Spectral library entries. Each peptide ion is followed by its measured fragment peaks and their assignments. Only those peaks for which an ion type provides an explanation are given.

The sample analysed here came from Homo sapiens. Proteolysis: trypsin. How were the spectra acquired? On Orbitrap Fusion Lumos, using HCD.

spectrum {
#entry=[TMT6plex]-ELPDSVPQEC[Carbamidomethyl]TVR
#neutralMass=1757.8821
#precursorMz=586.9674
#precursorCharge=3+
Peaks
158.092:2 <y1-NH3>
175.118:12 <y1>
198.123:5 <int. PQ-CO>
213.086:3 <int. PD>
226.118:13 <int. PQ>
230.169:10 <tag ion>
257.160:1 <y2-NH3>
258.108:1 <int. QE>
274.187:3 <y2>
282.108:7 <int. PDS-H2O>
300.118:1 <int. PDS>
331.217:3 <a1>
355.161:6 <int. PQE>
359.213:23 <b1>
375.236:3 <y3>
387.681:3 <y6-H2O^2>
436.209:2 <y7-H2O^2>
436.701:10 <y7-NH3^2>
444.302:7 <a2>
445.213:31 <y7^2>
472.297:51 <b2>
515.190:2 <int. PQEC[Carbamidomethyl]>
518.239:1 <y4-NH3>
535.265:13 <y4>
569.353:2 <b3>
616.235:1 <int. PQEC[Carbamidomethyl]T>
646.298:2 <y5-H2O>
664.308:30 <y5>
684.376:50 <b4>
743.414:10 <a5>
753.397:42 <b5-H2O>
771.408:62 <b5>
774.353:2 <y6-H2O>
775.341:12 <y6-NH3>
792.367:31 <y6>
842.481:14 <a6>
852.466:4 <b6-H2O>
870.476:13 <b6>
872.395:5 <y7-NH3>
889.419:100 <y7>
}
Confidence: confident

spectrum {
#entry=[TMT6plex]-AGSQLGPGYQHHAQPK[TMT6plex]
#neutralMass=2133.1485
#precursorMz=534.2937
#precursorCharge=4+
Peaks
110.071:12 <H immonium>
136.075:4 <Y immonium>
155.081:4 <int. GP>
230.170:23 <tag ion>
237.168:3 <y2^2>
275.125:4 <int. HH>
301.206:4 <b1>
318.145:3 <int. PGY>
358.229:11 <b2>
376.276:15 <y1>
405.245:9 <y5^2>
417.266:4 <a3>
427.250:11 <b3-H2O>
445.261:24 <b3>
464.585:15 <y10^3>
473.329:70 <y2>
473.773:11 <y6^2>
483.592:5 <y11^3>
529.291:4 <y7-NH3^2>
545.325:20 <a4>
555.303:8 <b4-H2O>
573.319:100 <b4>
583.261:9 <int. PGYQH>
584.360:9 <y3-NH3>
601.387:9 <y3>
619.333:4 <y8^2>
639.339:3 <y9-NH3^2>
647.846:30 <y9^2>
658.410:7 <a5>
672.424:25 <y4>
686.404:13 <b5>
696.372:37 <y10^2>
720.319:5 <int. PGYQHH>
724.884:24 <y11^2>
743.425:19 <b6>
781.433:4 <y12^2>
809.482:22 <y5>
946.541:6 <y6>
}
Confidence: confident

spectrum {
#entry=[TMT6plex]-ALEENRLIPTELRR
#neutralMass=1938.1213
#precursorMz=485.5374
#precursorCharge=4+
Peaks
112.087:5 <R-NH3 immonium>
175.119:50 <y1>
214.142:5 <y3-NH3^2>
222.656:100 <y3^2>
230.170:46 <tag ion>
270.193:4 <int. RL>
273.213:7 <a1>
301.207:22 <b1>
310.141:4 <int. PTE-H2O>
314.193:5 <y2-NH3>
328.151:4 <int. PTE>
377.715:11 <y6-NH3^2>
386.228:52 <y6^2>
414.292:32 <b2>
423.259:75 <y10^3>
427.279:11 <y3-NH3>
442.769:18 <y7^2>
444.302:6 <y3>
466.276:20 <y11^3>
471.764:56 <b6^2>
481.036:8 <precursor-H2O^4>
481.285:8 <precursor-NH3^4>
499.312:12 <y8^2>
515.336:7 <a3>
528.307:32 <b7^2>
543.335:43 <b3>
546.982:7 <y13^3>
556.324:15 <y4-NH3>
573.352:5 <y4>
584.848:47 <b8^2>
597.338:8 <int. PTELR>
625.871:6 <y10-NH3^2>
626.372:7 <y10-NH3^2 13C>
644.380:13 <a4>
657.368:12 <y5-NH3>
672.376:32 <b4>
674.894:8 <b10-H2O^2>
683.896:7 <b10^2>
690.391:7 <y11-NH3^2>
748.420:34 <b11^2>
754.419:22 <y6-NH3>
754.910:11 <y12-NH3^2>
763.426:6 <y12^2>
771.447:14 <y6>
786.424:5 <b5>
811.454:11 <y13-NH3^2>
819.969:8 <y13^2>
925.497:10 <b6-NH3>
}
Confidence: confident

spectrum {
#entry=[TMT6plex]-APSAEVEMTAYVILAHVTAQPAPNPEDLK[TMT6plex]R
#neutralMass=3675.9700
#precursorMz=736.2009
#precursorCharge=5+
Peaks
110.071:9 <H immonium>
136.075:9 <Y immonium>
145.096:3 <int. TA-CO>
173.091:3 <int. TA>
175.118:4 <y1>
201.122:5 <int. VT>
207.111:3 <int. AY-CO>
209.103:6 <int. AH>
209.139:6 <int. HV-CO>
215.083:7 <int. MT-H2O>
229.117:8 <int. EV>
230.169:6 <tag ion>
233.094:4 <int. MT>
235.107:3 <int. AY>
235.143:5 <int. YV-CO>
237.133:5 <int. HV>
263.138:6 <int. YV>
301.206:9 <b1>
308.171:4 <int. AHV>
322.186:5 <int. LAH>
323.233:8 <y3^2>
334.176:5 <int. AYV>
336.155:6 <int. TAY>
376.222:4 <int. YVI>
409.217:3 <int. AHVT>
435.223:4 <int. TAYV>
447.260:5 <int. AYVI>
467.282:3 <b3-H2O>
485.291:9 <b3>
493.796:7 <y6^2>
528.334:4 <a4>
556.327:20 <b4>
599.343:37 <y8^2>
634.684:6 <y15^3>
634.863:5 <y9^2>
635.362:7 <y9^2 13C>
645.459:8 <y3>
657.377:8 <a5>
658.366:4 <y16^3>
683.388:59 <y10^2>
685.371:100 <b5>
696.058:5 <y17^3>
733.753:6 <y18^3>
734.087:9 <y18^3 13C>
738.413:5 <y11-H2O^2>
738.906:12 <y11-NH3^2>
747.417:4 <y11^2>
747.918:5 <y11^2 13C>
756.441:4 <a6>
766.426:3 <b6-H2O>
766.774:6 <y19^3>
782.934:10 <y12^2>
784.440:36 <b6>
821.128:8 <y20^3>
821.464:20 <y20^3 13C>
824.949:4 <y13-NH3^2>
833.459:40 <y13^2>
844.809:6 <y21^3>
845.141:11 <y21^3 13C>
882.993:24 <y14^2>
885.485:3 <a7>
913.481:46 <b7>
922.172:3 <y23^3>
922.506:7 <y23^3 13C>
951.524:19 <y15^2>
969.552:4 <y6-NH3>
986.579:7 <y6>
987.041:11 <y16^2>
987.551:16 <y16^2 13C>
1043.581:10 <y17^2>
1083.590:3 <y7-NH3>
1100.123:5 <y18^2>
1100.624:10 <y7>
1197.675:15 <y8>
1365.764:13 <y10>
}
Confidence: confident

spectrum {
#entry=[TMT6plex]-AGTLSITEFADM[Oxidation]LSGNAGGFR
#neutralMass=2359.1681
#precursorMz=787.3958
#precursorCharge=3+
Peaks
120.080:94 <F immonium>
175.119:28 <y1>
230.170:81 <tag ion>
436.230:20 <y4>
554.349:18 <b4-H2O>
572.363:38 <b4>
641.384:24 <b5-H2O>
659.393:96 <b5>
678.338:38 <y7>
754.460:23 <b6-H2O>
765.365:100 <y8>
772.475:43 <b6>
855.499:32 <b7-H2O>
873.519:32 <b7>
878.455:71 <y9>
961.490:23 <y10-CH4SO>
1002.563:61 <b8>
1076.514:33 <y11-CH4SO>
1140.516:24 <y11>
}
Confidence: confident